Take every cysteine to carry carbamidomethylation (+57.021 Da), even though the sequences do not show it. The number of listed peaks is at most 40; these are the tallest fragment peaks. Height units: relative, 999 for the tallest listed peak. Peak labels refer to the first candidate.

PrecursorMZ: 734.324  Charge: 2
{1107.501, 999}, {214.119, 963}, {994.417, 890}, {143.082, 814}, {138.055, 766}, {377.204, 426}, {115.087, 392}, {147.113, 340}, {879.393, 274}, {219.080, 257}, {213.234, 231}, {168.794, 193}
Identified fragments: 115.09 [a_2] | 143.08 [b_2] | 147.11 [y_1] | 214.12 [b_3] | 219.08 [int AM[Oxidation]] | 377.20 [y_3] | 879.39 [y_7] | 994.42 [y_8] | 1107.50 [y_9]
Candidate: AAAM[Oxidation]LDDQQMTEK
Est. probability: 99%
Close rivals: -
Backbone bonds with an ion: 7 of 12
Measured neutral mass: 1466.633 Da
Order taken from the database: D7-M10, T11-E12

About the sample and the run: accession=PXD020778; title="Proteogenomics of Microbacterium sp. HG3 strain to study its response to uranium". Biological source: Microbacterium sp. The sample: strain: HG3. Proteins were cut into peptides with trypsin. Data acquired on Q Exactive HF.